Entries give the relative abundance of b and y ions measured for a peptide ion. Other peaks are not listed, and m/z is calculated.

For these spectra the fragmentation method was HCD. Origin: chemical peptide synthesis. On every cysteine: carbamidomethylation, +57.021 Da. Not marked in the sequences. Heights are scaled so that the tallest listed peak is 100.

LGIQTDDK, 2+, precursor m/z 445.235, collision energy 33
147.11 = 25 <y1>
171.11 = 23 <b2>
262.14 = 59 <y2>
284.20 = 4 <b3>
360.18 = 2 <y6++>
377.17 = 23 <y3>
478.21 = 55 <y4>
606.27 = 39 <y5>
719.36 = 21 <y6>
776.38 = 100 <y7>

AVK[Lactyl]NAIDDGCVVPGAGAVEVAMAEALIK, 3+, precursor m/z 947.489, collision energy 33
147.11 = 20 <y1>
171.11 = 4 <b2>
260.20 = 18 <y2>
335.20 = 3 <b6++>
371.23 = 22 <b3>
373.28 = 9 <y3>
392.71 = 3 <b7++>
444.32 = 17 <y4>
450.23 = 5 <b8++>
473.28 = 2 <y9++>
478.74 = 5 <b9++>
485.27 = 15 <b4>
556.31 = 43 <b5>
573.36 = 12 <y5>
644.40 = 20 <y6>
669.39 = 34 <b6>
763.92 = 70 <y16++>
775.44 = 30 <y7>
784.42 = 13 <b7>
813.45 = 7 <y17++>
846.48 = 41 <y8>
899.45 = 11 <b8>
945.54 = 32 <y9>
956.47 = 13 <b9>
1074.59 = 51 <y10>
1173.65 = 30 <y11>
1199.07 = 2 <b24++>
1244.69 = 7 <y12>
1301.71 = 28 <y13>
1372.75 = 5 <y14>
1429.77 = 8 <y15>
1526.82 = 100 <y16>
1625.89 = 4 <y17>

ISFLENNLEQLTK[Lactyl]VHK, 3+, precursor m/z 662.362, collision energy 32
147.11 = 71 <y1>
201.12 = 100 <b2>
284.17 = 85 <y2>
342.71 = 4 <y5++>
348.19 = 64 <b3>
383.24 = 42 <y3>
399.25 = 12 <y6++>
461.28 = 14 <b4>
463.28 = 71 <y7++>
527.80 = 4 <y8++>
583.36 = 46 <y4>
641.36 = 10 <y10++>
684.40 = 86 <y5>
698.38 = 20 <y11++>
704.36 = 13 <b6>
762.90 = 37 <y12++>
797.49 = 60 <y6>
801.92 = 5 <b13++>
818.40 = 19 <b7>
819.45 = 70 <y13++>
851.46 = 16 <b14++>
892.98 = 15 <y14++>
925.55 = 79 <y7>
931.49 = 5 <b8>
936.50 = 25 <y15++>
1054.59 = 64 <y8>
1060.53 = 2 <b9>
1167.67 = 14 <y9>
1281.72 = 11 <y10>
1395.76 = 5 <y11>
1524.80 = 15 <y12>
1637.89 = 4 <y13>

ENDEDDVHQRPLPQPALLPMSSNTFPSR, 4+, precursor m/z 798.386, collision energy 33
175.12 = 11 <y1>
180.11 = 1 <y3++>
244.09 = 2 <b2>
253.64 = 1 <y4++>
262.15 = 2 <y2>
359.12 = 2 <b3>
359.20 = 33 <y3>
488.16 = 1 <b4>
506.27 = 25 <y4>
515.90 = 2 <b13+++>
558.59 = 5 <b14+++>
562.26 = 31 <y10++>
590.94 = 2 <b15+++>
603.19 = 1 <b5>
607.32 = 17 <y5>
614.62 = 2 <b16+++>
618.81 = 4 <y11++>
619.76 = 1 <b10++>
652.31 = 1 <b17+++>
718.22 = 4 <b6>
721.36 = 17 <y6>
722.36 = 5 <b19+++>
724.82 = 6 <b12++>
759.39 = 3 <y14++>
773.35 = 8 <b13++>
792.09 = 2 <y21+++>
808.39 = 22 <y7>
817.28 = 2 <b7>
837.38 = 52 <b14++>
885.91 = 4 <b15++>
895.43 = 55 <y8>
921.42 = 61 <b16++>
954.34 = 7 <b8>
977.97 = 56 <b17++>
1026.47 = 25 <y9>
1034.51 = 32 <b18++>
1082.40 = 4 <b9>
1083.03 = 1 <b19++>
1123.52 = 100 <y10>
1148.55 = 1 <b20++>
1236.60 = 5 <y11>
1238.50 = 5 <b10>
1349.69 = 3 <y12>
1448.64 = 11 <b12>
1517.78 = 1 <y14>
1673.75 = 4 <b14>
1954.93 = 1 <b17>

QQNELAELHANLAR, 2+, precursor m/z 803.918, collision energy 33
175.12 = 22 <y1>
246.16 = 10 <y2>
257.12 = 14 <b2>
359.24 = 6 <y3>
397.74 = 3 <y7++>
473.28 = 17 <y4>
497.78 = 5 <y9++>
500.21 = 4 <b4>
544.32 = 35 <y5>
554.32 = 9 <y10++>
675.86 = 3 <y12++>
681.38 = 62 <y6>
794.46 = 46 <y7>
923.51 = 58 <y8>
994.54 = 100 <y9>
1107.63 = 50 <y10>
1236.67 = 20 <y11>
1350.71 = 52 <y12>

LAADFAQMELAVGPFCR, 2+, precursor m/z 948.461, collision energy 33
175.12 = 40 <y1>
185.13 = 36 <b2>
256.17 = 17 <b3>
335.15 = 4 <y2>
371.19 = 24 <b4>
518.26 = 13 <b5>
579.27 = 23 <y4>
589.30 = 9 <b6>
636.29 = 100 <y5>
735.36 = 35 <y6>
806.40 = 58 <y7>
919.48 = 54 <y8>
1048.52 = 54 <y9>
1161.56 = 5 <b11>
1179.56 = 67 <y10>
1307.62 = 37 <y11>
1378.66 = 42 <y12>
1525.73 = 13 <y13>
1640.76 = 6 <y14>

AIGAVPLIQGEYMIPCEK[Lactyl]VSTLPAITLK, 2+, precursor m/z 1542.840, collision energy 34
242.15 = 61 <b3>
313.19 = 81 <b4>
361.24 = 25 <y3>
642.42 = 100 <y6>
755.50 = 19 <y7>
943.58 = 30 <y9>

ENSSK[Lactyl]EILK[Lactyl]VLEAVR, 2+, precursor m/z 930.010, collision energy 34
175.12 = 100 <y1>
244.09 = 44 <b2>
331.12 = 15 <b3>
345.22 = 24 <y3>
474.27 = 20 <y4>
587.35 = 41 <y5>
686.42 = 45 <y6>
886.54 = 65 <y7>
999.62 = 82 <y8>
1112.70 = 55 <y9>
1241.75 = 63 <y10>
1441.86 = 36 <y11>

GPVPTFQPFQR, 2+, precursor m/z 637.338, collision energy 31
155.08 = 100 <b2>
175.12 = 20 <y1>
254.15 = 16 <b3>
303.18 = 3 <y2>
338.18 = 3 <y5++>
411.72 = 1 <y6++>
450.25 = 2 <y3>
452.25 = 3 <b5>
462.24 = 1 <y7++>
510.77 = 42 <y8++>
547.30 = 42 <y4>
675.36 = 13 <y5>
727.38 = 1 <b7>
822.43 = 29 <y6>
923.47 = 19 <y7>
1020.53 = 93 <y8>
1119.59 = 7 <y9>

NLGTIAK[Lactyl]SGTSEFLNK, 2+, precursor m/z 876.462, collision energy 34
147.11 = 34 <y1>
228.13 = 100 <b2>
261.16 = 48 <y2>
285.16 = 28 <b3>
374.24 = 14 <y3>
386.20 = 26 <b4>
521.31 = 21 <y4>
616.31 = 12 <b12++>
895.45 = 22 <y8>
982.48 = 48 <y9>
1253.64 = 13 <y11>

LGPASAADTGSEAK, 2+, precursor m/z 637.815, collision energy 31
147.11 = 20 <y1>
171.11 = 13 <b2>
218.15 = 19 <y2>
268.17 = 31 <b3>
339.20 = 17 <b4>
426.23 = 3 <b5>
434.22 = 5 <y4>
491.25 = 6 <y5>
497.27 = 3 <b6>
552.76 = 88 <y12++>
568.31 = 3 <b7>
581.27 = 16 <y13++>
592.29 = 35 <y6>
683.34 = 1 <b8>
707.32 = 30 <y7>
778.36 = 72 <y8>
849.39 = 45 <y9>
928.44 = 1 <b11>
936.43 = 100 <y10>
1007.46 = 39 <y11>
1104.52 = 7 <y12>
1161.54 = 10 <y13>

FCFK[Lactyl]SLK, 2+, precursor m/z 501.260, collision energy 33
147.11 = 100 <y1>
260.20 = 69 <y2>
347.23 = 96 <y3>
547.34 = 28 <y4>
694.41 = 79 <y5>
854.44 = 7 <y6>